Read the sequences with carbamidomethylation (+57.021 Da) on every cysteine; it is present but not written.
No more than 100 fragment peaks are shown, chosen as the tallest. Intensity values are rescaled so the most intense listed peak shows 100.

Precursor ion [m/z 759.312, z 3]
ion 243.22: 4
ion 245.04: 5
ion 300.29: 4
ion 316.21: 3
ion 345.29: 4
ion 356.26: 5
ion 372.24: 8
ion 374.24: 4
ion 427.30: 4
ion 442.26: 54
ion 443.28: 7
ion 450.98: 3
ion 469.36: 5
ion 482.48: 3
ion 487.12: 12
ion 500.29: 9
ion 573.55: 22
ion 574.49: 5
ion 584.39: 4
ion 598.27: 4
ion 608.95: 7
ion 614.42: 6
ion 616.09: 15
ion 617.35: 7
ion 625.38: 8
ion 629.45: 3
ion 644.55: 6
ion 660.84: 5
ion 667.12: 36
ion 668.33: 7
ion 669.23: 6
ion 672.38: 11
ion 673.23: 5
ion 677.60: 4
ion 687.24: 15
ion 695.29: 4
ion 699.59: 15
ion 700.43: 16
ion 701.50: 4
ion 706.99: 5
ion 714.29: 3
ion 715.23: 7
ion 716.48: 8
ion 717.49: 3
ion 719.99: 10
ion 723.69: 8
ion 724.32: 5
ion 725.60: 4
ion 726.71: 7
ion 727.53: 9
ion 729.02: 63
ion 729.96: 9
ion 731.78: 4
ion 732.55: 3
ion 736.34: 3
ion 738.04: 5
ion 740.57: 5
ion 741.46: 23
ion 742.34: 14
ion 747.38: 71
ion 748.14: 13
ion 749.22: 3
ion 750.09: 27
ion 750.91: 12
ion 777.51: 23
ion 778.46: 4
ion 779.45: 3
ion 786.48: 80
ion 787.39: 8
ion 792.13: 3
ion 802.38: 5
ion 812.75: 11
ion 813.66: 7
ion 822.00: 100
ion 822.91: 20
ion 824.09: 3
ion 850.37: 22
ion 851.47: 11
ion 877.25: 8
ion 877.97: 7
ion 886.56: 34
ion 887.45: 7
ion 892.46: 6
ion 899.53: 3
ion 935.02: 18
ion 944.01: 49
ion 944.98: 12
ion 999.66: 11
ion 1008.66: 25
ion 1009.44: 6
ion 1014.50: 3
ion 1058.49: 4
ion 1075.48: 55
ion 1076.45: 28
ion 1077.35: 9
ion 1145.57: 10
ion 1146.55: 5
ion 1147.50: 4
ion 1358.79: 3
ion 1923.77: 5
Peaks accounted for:
y_4	469.36
b_4-H2O	487.12
y_9++	500.29
y_5	584.39
y_11++	614.42
b_5-H2O	616.09
b_6-H2O	687.24
y_6	699.59
y_13++	700.43
y_20+++	716.48
y_14-H2O++	719.99
y_14++	729.02
y_15-H2O++	777.51
y_7 or y_15++	786.48
y_16++	822.00
b_8	877.25
y_17++	886.56
y_18-H2O++	935.02
y_18++	944.01
y_9 or y_19-H2O++	999.66
y_19++	1008.66
Best hit: EMEDEADGGDEVVNSDDHKGK (confidence 99%)
Mods: none | Matched intensity: 41% | Observed mass: 2274.914 Da | Order not shown by the fragments: A6-D7, G9-D10, E11-V12, V13-S15, H18-K21

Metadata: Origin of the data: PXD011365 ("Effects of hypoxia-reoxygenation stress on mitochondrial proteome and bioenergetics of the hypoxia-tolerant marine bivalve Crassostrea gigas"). Sample: Magallana gigas. Sample conditions: material: gill mitochondria; extract: phosphoprotein-enriched mitochondrial proteins. Proteolysis was carried out with trypsin. MS2 resolution: low (0.5 m/z tolerance).